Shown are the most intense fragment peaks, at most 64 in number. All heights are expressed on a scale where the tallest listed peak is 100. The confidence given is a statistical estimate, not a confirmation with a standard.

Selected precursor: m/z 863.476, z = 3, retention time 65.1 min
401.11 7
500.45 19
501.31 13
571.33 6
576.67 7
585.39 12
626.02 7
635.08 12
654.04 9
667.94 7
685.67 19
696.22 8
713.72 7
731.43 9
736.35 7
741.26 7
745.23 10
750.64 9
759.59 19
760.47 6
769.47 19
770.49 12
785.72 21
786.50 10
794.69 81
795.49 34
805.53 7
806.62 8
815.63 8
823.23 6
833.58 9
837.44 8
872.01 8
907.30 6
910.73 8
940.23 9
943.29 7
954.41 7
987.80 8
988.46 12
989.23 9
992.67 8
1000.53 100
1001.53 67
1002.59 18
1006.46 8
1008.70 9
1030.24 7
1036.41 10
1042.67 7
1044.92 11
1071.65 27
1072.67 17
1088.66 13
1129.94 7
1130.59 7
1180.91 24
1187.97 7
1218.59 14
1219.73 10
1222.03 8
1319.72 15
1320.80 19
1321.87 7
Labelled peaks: y7 at 805.53, y12 at 1320.80, y15²⁺ +M[Oxidation]VV at 833.58, y17²⁺ +PG at 910.73, y18²⁺ +R at 988.46, y22²⁺ at 1180.91, b5 at 500.45, b7 +LR at 769.47, b12²⁺ at 635.08, b13²⁺ +T at 685.67, b15²⁺ +FA at 794.69, b19²⁺ at 1006.46, b23²⁺ at 1222.03, b12-H2O²⁺ at 626.02, b15-H2O²⁺ at 785.72, a10 at 1042.67, b11²⁺ or a6 at 585.39, b7 iso1 at 770.49, y12 iso1 at 1321.87
Putative peptide: VETGILRPGM[Oxidation]VVTFAPVN[Deamidated]ITTEVK [probable, 85%]
Molecular formula: C116H194N28O36S
Monoisotopic mass: 2587.3931 Da
Bond coverage: 11 of 23
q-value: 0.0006
Precursor neutral mass: 2587.406 Da

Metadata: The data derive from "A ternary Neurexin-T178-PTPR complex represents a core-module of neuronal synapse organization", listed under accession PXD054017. Species listed for the study: Mus musculus and Rattus norvegicus. Protein cleavage by trypsin. The fragment scans are low resolution (about ±0.5 m/z).